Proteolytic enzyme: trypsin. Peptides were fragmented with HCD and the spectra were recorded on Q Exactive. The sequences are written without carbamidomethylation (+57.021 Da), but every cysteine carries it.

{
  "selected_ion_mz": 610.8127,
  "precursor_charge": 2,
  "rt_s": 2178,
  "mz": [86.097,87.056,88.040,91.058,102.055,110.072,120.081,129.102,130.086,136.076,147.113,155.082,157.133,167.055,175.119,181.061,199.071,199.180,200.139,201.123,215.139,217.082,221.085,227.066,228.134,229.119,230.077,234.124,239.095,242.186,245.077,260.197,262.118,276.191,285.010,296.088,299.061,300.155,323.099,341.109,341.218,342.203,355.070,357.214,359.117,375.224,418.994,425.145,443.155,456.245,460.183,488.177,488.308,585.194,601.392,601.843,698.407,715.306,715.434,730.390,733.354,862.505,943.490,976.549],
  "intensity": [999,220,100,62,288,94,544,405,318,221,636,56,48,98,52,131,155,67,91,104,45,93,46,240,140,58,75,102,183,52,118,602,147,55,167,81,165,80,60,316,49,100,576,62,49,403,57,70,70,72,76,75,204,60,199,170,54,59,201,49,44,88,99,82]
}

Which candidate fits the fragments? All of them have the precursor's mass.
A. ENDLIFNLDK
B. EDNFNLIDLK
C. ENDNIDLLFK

Option B. Totals of matched b and y ions: 4 for A, 10 for B and 3 for C.

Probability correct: 0.99
What each peak is: 86.097 = imm(L/I); 147.113 = y1; 260.197 = y2; 120.081 = imm(F); 129.102 = y1-H2O; 375.224 = y3; 130.086 = y1-NH3; 341.109 = b3-H2O; 102.055 = a1; 227.066 = b2-H2O; 87.056 = imm(N); 488.308 = y4; 715.434 = y6; 601.392 = y5; 262.118 = internal NF; 228.134 = internal NL; 245.077 = b2; 201.123 = internal ID-CO; 234.124 = internal NF-CO; 342.203 = internal LID; 88.040 = imm(D); 217.082 = a2; 200.139 = internal NL-CO; 862.505 = y7; 976.549 = y8; 230.077 = internal DN; 488.177 = b4-H2O; 456.245 = internal NLID; 357.214 = y3-H2O; 715.306 = b6-H2O; 229.119 = internal ID; 698.407 = y6-NH3; 242.186 = y2-H2O; 359.117 = b3; 341.218 = internal NLI